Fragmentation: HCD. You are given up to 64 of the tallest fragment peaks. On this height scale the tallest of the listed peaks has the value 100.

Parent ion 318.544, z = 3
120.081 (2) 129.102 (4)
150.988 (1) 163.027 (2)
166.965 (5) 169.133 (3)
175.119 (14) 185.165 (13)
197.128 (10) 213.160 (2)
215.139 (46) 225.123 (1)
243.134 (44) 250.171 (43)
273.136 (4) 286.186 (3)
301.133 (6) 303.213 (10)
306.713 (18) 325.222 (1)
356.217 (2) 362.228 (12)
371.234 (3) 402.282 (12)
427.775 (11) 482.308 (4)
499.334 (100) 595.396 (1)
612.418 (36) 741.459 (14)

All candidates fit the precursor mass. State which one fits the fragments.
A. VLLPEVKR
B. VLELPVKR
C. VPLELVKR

B

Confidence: 99%
Fragment assignments: 169.133 internal PV-CO, 175.119 y1, 185.165 a2, 197.128 internal PV, 213.160 b2, 215.139 internal LE-CO, 225.123 internal LE-H2O, 243.134 internal LE, 250.171 y4++, 286.186 y2-NH3, 303.213 y2, 306.713 y5++, 325.222 internal PVK, 356.217 internal LEL, 362.228 y6-H2O++, 371.234 y6++, 402.282 y3, 427.775 y7++, 482.308 y4-NH3, 499.334 y4, 595.396 y5-NH3, 612.418 y5, 741.459 y6